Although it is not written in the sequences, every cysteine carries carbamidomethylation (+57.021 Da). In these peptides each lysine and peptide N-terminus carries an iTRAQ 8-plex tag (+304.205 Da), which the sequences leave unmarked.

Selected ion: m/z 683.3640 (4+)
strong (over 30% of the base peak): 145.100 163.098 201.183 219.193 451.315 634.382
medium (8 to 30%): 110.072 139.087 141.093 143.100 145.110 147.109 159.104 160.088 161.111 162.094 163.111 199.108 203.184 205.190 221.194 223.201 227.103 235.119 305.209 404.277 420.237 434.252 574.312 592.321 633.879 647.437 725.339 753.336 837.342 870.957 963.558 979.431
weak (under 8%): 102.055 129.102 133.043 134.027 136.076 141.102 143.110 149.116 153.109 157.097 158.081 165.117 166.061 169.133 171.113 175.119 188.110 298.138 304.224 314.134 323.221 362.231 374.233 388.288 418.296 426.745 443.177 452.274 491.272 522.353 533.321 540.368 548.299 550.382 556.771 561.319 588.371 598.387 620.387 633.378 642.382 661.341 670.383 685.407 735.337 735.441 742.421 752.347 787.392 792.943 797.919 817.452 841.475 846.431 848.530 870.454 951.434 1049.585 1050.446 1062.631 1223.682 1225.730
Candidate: EGTCPEAPTDECKPVK
Estimated confidence: good, 90%
Competing matches: none
Elemental formula: C95[13C]21H192N29[15N]3O38S2
Precursor error: +5.0 ppm
Share of listed intensity explained: 15%
Cleavages seen: 12 of 15
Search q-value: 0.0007
Protein: Serotransferrin (TF, P02787)
Protein positions: 347-362
Organism: Homo sapiens
Observed mass: 2729.427 Da
What each peak is:
102.055	immonium E
133.043	immonium C(cam)
305.209	whole tag
434.252	b1
451.315	y1
491.272	b2
540.368	y4++
550.382	y2
561.319	y9+++
574.312	b3-H2O
592.321	b3
620.387	y5++
647.437	y3
742.421	y7++
752.347	b4
792.943	y8++
841.475	y9++

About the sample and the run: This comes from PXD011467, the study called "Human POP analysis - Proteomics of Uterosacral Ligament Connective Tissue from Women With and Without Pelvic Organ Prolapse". Derived from Homo sapiens. Sample details: material: uterosacral ligament connective tissue. Proteolytic enzyme: trypsin. The experiment used Q Exactive as its mass spectrometer.